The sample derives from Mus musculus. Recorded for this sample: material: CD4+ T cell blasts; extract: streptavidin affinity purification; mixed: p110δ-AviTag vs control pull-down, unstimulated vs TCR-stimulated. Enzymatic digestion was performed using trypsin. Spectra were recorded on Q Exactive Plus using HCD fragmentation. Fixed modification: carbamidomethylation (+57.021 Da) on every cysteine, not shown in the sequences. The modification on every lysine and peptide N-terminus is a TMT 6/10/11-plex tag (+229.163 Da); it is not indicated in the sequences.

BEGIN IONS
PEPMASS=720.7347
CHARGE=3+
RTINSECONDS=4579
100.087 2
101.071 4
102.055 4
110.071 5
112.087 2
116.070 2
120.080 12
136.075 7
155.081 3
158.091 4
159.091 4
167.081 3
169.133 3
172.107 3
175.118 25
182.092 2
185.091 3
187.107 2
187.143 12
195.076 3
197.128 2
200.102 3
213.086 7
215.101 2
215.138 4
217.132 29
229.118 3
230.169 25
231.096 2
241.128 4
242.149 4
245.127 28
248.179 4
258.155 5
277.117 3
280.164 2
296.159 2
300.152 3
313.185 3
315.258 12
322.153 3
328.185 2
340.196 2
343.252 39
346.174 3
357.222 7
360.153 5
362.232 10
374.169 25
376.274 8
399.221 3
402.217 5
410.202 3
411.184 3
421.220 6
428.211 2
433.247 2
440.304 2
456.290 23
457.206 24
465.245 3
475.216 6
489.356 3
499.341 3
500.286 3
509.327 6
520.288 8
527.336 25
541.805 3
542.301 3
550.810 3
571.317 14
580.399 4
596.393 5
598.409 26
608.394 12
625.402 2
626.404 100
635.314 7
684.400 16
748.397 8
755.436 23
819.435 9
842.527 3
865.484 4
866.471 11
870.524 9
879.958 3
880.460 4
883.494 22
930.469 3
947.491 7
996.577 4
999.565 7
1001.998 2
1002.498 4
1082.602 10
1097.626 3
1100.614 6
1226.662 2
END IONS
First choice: LPSVPFETIQALDVVM[Oxidation]R
Reliability: secure
Precursor mass error: -1.9 ppm | Explained intensity: 67% | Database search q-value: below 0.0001 | Precursor neutral mass: 2159.182 Da | Residues whose order the peaks leave open: P5-F6
Interpreted peaks:
175.118: y1
322.153: y2
421.220: y3
520.288: y4
635.314: y5
748.397: y6
819.435: y7
947.491: y8
343.252: b1
440.304: b2
527.336: b3
626.404: b4
870.524: b6
999.565: b7
1100.614: b8
158.091: y1-NH3
258.155: y2-CH4SO
357.222: y3-CH4SO
456.290: y4-CH4SO
571.317: y5-CH4SO
684.400: y6-CH4SO
755.436: y7-CH4SO
883.494: y8-CH4SO
930.469: y8-NH3
465.245: y8-H2O(2+)
996.577: y9-CH4SO
1097.626: y10-CH4SO
1226.662: y11-CH4SO
509.327: b3-H2O
608.394: b4-H2O
1082.602: b8-H2O
315.258: a1
499.341: a3
598.409: a4
842.527: a6
300.152: ALD internal
313.185: IQA internal
328.185: LDV internal
374.169: PFE internal
399.221: ALDV internal
428.211: QALD internal
475.216: PFET internal
101.071: immonium Q
102.055: immonium E
112.087: immonium R-NH3
120.080: immonium F
230.169: cleaved tag